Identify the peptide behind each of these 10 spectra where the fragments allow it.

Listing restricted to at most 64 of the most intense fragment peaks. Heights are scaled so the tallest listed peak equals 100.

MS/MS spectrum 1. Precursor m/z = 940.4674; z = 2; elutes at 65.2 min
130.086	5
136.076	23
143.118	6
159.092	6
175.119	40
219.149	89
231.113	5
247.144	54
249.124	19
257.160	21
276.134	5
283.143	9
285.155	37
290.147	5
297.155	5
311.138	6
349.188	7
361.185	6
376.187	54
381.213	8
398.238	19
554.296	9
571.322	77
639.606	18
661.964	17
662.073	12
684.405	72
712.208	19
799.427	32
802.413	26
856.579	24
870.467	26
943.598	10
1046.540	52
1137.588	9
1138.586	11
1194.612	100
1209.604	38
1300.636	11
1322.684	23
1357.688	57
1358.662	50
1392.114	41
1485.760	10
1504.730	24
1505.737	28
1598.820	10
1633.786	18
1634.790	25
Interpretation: FVEFYGD[Dehydrated]GLADLPLADR
Est. probability: 0.85
What each peak is:
136.076	immonium Y
175.119	y1
219.149	a2
247.144	b2
283.143	int FY-CO
290.147	y2
311.138	int FY
361.185	y3
376.187	b3
554.296	y5-NH3
571.322	y5
684.405	y6
799.427	y7
870.467	y8
1137.588	y11
1138.586	y11 isotope
1194.612	y12
1357.688	y13
1504.730	y14
1505.737	y14 isotope
1633.786	y15
1634.790	y15 isotope

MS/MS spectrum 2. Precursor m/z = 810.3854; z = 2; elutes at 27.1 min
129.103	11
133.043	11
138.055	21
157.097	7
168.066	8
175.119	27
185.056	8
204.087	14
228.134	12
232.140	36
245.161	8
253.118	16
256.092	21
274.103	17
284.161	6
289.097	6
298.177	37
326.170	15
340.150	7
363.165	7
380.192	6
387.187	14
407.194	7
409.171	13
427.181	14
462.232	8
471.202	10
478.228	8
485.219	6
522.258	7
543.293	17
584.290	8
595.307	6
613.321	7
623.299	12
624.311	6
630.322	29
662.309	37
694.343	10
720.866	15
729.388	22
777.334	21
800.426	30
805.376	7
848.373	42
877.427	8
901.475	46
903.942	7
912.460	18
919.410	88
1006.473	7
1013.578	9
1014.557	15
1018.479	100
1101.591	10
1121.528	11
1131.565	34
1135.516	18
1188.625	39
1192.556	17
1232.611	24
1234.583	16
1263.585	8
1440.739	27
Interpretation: VGAC[Propionamide]TVVAADAETADR
Est. probability: 0.75
What each peak is:
129.103	a2
157.097	b2
175.119	y1
228.134	b3
462.232	y4
485.219	b5-H2O
584.290	b6-H2O
662.309	y6
777.334	y7
848.373	y8
919.410	y9
1018.479	y10

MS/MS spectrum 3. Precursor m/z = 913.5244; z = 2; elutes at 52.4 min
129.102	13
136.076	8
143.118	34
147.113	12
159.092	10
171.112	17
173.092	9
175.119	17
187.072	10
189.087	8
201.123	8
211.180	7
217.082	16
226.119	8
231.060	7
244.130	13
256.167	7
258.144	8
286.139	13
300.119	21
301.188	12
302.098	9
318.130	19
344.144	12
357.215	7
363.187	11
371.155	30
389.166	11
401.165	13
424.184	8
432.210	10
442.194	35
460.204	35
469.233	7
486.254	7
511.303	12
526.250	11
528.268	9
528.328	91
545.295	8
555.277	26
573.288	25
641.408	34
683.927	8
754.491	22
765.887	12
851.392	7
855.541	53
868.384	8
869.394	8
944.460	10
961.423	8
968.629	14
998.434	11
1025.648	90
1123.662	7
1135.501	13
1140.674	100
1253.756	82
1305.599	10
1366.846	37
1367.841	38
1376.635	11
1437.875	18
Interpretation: SETAALLGGLDLLAQK[Butyryl]R
Est. probability: 0.35
What each peak is:
175.119	y1
189.087	a2
217.082	b2
226.119	int TAA-H2O
244.130	int TAA
256.167	int AAL
286.139	int GLD
300.119	b3-H2O
318.130	b3
357.215	int TAAL
371.155	b4-H2O
389.166	b4
432.210	a5
442.194	b5-H2O
460.204	b5
545.295	a6
555.277	b6-H2O
573.288	b6
683.927	y12²⁺
1140.674	y10
1253.756	y11
1366.846	y12
1367.841	y12 isotope
1437.875	y13

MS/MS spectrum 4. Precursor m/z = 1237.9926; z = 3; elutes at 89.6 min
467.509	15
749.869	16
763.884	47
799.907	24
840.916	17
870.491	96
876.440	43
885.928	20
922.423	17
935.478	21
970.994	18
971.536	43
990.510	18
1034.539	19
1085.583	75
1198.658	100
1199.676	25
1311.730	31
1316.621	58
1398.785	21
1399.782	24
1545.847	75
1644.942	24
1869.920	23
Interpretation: TLGVGTHGTTYGGNPLATAVAGAVFSIINTPEVLD[Methyl]GVK
Est. probability: 0.25
Alternative assignments: TLGVGTHGTTYGGNPLATAVAGAVFSIINTPE[Methyl]VLDGVK (prob. 0.15)
Too few site-determining ions to place the modification firmly.
What each peak is, taking the likeliest candidate:
763.884	b16²⁺
840.916	b18-H2O²⁺
870.491	y8
876.440	b19-H2O²⁺
971.536	y9
1034.539	b23²⁺
1085.583	y10
1198.658	y11
1311.730	y12
1316.621	b14
1398.785	y13
1399.782	y13 isotope
1545.847	y14
1644.942	y15

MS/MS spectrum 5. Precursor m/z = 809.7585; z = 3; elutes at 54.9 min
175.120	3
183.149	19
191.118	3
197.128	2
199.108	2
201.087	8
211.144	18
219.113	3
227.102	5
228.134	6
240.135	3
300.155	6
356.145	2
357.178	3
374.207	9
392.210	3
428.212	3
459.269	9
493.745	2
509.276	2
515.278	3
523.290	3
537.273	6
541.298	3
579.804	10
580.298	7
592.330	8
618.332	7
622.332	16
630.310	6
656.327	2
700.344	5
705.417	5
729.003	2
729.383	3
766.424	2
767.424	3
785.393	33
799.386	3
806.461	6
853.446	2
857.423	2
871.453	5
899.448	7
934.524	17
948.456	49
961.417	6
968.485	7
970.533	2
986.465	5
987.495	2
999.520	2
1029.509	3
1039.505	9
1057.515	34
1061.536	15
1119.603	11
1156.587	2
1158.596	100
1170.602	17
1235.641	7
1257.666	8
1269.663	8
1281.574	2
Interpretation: no confident match

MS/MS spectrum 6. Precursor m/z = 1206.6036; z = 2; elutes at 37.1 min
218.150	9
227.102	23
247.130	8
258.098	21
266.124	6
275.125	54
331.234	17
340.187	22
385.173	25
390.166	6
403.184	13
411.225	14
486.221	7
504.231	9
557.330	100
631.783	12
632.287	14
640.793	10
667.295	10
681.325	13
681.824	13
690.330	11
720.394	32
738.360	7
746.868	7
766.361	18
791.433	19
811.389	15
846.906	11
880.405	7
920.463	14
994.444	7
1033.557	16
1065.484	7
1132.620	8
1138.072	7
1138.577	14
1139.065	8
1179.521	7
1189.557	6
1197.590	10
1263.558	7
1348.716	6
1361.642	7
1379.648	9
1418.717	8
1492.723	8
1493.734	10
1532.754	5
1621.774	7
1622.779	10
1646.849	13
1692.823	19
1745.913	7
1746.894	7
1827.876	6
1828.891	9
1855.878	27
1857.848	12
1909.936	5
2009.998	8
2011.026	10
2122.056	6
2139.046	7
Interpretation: HQELIVASSYSK[Carbamidomethyl]NFGLYNER
Est. probability: 0.20
Alternative assignments: HQELIVASSYSKNFGLYNE[Carbamidomethyl]R (prob. 0.15)
Too few site-determining ions to place the modification firmly.
What each peak is, taking the likeliest candidate:
266.124	b2
720.394	b6
791.433	b7
811.389	y13²⁺
846.906	y14²⁺
1138.072	y19²⁺
1138.577	y19²⁺ isotope
1197.590	y9
1621.774	y13
1622.779	y13 isotope
1692.823	y14

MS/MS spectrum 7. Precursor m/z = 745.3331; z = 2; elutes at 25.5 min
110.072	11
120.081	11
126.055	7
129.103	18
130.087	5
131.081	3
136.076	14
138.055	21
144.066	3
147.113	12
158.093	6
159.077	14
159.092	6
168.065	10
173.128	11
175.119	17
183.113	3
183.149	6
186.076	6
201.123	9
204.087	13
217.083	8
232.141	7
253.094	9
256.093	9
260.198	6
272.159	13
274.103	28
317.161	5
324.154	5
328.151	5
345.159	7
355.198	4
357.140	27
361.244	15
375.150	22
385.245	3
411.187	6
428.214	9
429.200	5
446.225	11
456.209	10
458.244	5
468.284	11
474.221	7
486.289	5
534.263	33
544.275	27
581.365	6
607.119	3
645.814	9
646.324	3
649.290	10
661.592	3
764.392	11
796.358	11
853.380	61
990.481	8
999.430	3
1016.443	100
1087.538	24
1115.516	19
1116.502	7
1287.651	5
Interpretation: TGDTVYGFN[Deamidated]SNTGR
Est. probability: 0.98
What each peak is:
120.081	immonium F
131.081	a2
136.076	immonium Y
158.093	y1-NH3
159.077	b2
173.128	int TV-CO
175.119	y1
183.113	int TV-H2O
201.123	int TV
217.083	int DT
232.141	y2
256.093	b3-H2O
274.103	b3
357.140	b4-H2O
375.150	b4
446.225	a5
456.209	b5-H2O
474.221	b5
534.263	y5
649.290	y6
796.358	y7
853.380	y8
1016.443	y9
1115.516	y10

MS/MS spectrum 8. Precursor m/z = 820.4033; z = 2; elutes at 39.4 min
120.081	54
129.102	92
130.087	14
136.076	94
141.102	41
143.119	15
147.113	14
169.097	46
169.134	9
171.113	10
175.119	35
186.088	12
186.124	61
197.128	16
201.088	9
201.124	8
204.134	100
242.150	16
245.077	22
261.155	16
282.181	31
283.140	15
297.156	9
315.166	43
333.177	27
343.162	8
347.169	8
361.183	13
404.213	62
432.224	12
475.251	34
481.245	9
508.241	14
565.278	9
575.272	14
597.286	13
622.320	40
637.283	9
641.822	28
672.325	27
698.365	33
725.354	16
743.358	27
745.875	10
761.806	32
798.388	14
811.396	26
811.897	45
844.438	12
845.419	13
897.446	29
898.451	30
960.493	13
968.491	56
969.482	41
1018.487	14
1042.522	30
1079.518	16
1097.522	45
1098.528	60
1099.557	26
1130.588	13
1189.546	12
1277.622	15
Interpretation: EDLK[Carbamidomethyl]EAFQFAAEGK
Est. probability: 0.75
What each peak is:
120.081	immonium F
129.102	y1-H2O
130.087	y1-NH3
147.113	y1
186.124	y2-H2O
201.088	int EA
204.134	y2
245.077	b2
315.166	y3-H2O
333.177	y3
347.169	int AFQ
404.213	y4
475.251	y5
622.320	y6
641.822	y11²⁺
672.325	b5
698.365	y12²⁺
725.354	b6-H2O
743.358	b6
811.396	precursor-H2O²⁺
811.897	precursor-NH3²⁺
897.446	y8
898.451	y8 isotope
968.491	y9
1018.487	b8
1079.518	y10-H2O
1097.522	y10
1098.528	y10 isotope

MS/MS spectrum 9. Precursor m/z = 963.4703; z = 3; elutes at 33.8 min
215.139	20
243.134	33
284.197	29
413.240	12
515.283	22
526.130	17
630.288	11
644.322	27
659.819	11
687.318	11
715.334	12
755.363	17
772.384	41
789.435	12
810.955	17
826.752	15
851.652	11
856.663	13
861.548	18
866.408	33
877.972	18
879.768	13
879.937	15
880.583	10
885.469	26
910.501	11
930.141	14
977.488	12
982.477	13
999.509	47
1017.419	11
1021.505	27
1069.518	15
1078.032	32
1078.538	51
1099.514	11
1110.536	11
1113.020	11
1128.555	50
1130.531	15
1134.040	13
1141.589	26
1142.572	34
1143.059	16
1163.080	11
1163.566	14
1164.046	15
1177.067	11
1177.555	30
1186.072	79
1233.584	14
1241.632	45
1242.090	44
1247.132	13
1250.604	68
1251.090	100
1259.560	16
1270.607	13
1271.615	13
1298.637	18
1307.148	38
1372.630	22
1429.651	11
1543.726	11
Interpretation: AVIESENSAERDQLLENLQEGM[Carbamidomethyl]EVK
Est. probability: 0.15
Alternative assignments: AVIESENSAERDQLLE[Carbamidomethyl]NLQEGMEVK (prob. 0.10); AVIESENSAERDQLLENLQE[Carbamidomethyl]GMEVK (prob. 0.10); AVIESENSAERDQLLENLQEGME[Carbamidomethyl]VK (prob. 0.05)
Too few site-determining ions to place the modification firmly.
What each peak is, taking the likeliest candidate:
284.197	b3
413.240	b4
715.334	b13²⁺
1021.505	y17-NH3²⁺
1130.531	y19²⁺
1163.566	b21²⁺
1186.072	y20-H2O²⁺
1233.584	y10
1429.651	b13

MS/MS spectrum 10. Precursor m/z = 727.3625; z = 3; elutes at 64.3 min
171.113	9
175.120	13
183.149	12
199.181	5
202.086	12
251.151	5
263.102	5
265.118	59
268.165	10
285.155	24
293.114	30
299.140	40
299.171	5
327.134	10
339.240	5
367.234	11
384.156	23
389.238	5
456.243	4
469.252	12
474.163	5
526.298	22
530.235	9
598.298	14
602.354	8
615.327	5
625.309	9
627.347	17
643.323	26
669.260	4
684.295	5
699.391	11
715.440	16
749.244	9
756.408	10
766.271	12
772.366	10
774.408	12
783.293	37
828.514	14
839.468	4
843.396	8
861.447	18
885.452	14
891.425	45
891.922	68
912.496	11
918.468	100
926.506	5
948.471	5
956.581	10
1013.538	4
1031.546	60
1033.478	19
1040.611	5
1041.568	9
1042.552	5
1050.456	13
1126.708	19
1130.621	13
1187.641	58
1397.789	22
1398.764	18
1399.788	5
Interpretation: YEFDNNPLGVIGSFTHVE[Methyl]K
Est. probability: 0.85
What each peak is:
171.113	int LG
263.102	int FD
265.118	a2
268.165	int PLG
293.114	b2
367.234	int PLGV
389.238	y3
526.298	y4
627.347	y5
669.260	b5
699.391	y13²⁺
756.408	y14²⁺
766.271	b6-NH3
774.408	y6
783.293	b6
861.447	y7
918.468	y8
1013.538	y9-H2O
1031.546	y9
1050.456	b9
1130.621	y10
1187.641	y11
1397.789	y13

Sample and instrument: The protease used was trypsin. The spectra come from Q Exactive HF, and fragmentation was by HCD.